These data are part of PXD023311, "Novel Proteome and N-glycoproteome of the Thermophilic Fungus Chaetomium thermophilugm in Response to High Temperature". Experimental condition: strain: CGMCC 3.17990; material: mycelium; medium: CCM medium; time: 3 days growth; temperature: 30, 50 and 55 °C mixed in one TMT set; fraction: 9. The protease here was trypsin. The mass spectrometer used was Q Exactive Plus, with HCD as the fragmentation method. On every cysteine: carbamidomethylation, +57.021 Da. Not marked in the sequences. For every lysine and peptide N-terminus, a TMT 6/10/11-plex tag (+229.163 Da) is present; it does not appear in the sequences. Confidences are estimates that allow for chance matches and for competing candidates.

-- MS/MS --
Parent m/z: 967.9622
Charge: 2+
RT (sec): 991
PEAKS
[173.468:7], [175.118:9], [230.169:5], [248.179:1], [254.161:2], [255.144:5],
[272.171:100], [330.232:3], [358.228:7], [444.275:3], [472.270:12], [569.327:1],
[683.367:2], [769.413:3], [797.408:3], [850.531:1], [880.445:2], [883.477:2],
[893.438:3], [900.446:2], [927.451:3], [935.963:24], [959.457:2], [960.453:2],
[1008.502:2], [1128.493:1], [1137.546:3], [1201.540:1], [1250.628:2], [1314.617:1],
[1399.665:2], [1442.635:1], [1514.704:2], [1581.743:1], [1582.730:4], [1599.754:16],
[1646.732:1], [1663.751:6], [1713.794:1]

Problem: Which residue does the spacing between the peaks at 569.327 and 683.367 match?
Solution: The interval measures 114.040 and matches asparagine (N), residue mass 114.043.

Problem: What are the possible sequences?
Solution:
1) QNPNNM(ox)QELFSDPR (confidence 99%)

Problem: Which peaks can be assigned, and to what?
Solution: y2 272.171 | precursor-CH4SO++ 935.963 | b12-CH4SO 1599.754 | b2 472.270 | y1 175.118 | b1 358.228 | b12 1663.751 | y2-NH3 255.144 | whole tag 230.169 | b5 797.408 | a2 444.275 | a5 769.413 | b8-CH4SO 1137.546 | a1 330.232 | b4 683.367 | b9-CH4SO 1250.628 | y2-H2O 254.161 | precursor-NH3++ 959.457 | b7-CH4SO 1008.502 | b6-CH4SO 880.445 | b12-NH3 1646.732 | b8 1201.540 | b3 569.327 | b9 1314.617